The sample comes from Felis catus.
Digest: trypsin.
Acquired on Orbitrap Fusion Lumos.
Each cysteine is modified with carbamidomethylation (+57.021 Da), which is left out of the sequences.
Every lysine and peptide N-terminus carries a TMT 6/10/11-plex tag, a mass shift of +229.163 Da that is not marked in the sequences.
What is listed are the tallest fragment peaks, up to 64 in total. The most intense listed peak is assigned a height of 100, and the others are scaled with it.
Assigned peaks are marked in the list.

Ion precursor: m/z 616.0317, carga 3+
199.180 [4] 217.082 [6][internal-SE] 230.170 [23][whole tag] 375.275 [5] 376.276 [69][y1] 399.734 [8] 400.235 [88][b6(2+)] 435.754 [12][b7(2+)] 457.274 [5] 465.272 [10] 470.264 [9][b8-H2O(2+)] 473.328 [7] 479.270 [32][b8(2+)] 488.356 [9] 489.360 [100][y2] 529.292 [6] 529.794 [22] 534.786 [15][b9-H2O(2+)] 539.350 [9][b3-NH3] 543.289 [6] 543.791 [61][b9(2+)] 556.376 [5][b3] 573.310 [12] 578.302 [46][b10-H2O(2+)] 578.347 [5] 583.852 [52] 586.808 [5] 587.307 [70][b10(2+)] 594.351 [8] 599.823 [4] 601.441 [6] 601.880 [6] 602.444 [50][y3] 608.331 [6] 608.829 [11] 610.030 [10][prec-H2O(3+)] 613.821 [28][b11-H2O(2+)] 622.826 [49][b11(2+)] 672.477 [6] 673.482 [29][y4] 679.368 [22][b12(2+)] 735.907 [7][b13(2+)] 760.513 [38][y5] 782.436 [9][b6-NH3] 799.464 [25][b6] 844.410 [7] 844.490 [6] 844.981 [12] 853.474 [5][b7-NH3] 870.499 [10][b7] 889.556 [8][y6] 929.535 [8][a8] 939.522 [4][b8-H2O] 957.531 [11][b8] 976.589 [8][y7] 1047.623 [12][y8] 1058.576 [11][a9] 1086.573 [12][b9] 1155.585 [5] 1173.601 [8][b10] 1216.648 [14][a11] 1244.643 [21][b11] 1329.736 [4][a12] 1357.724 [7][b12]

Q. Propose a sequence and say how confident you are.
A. RAVAGDASESALLK
Confidence: 99%
Alternative assignments: n/a

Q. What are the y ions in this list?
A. y1, y2, y3, y4, y5, y6, y7 and y8.

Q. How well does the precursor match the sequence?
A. The m/z should be 616.0315 in theory, so the error is +0.4 ppm.

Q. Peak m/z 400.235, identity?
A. m/z 400.235 represents b6(2+), namely the first 6 residues (RAVAGD), charge 2+.

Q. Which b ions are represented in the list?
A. b3, b6, b7, b8, b9, b10, b11, b12 and b13.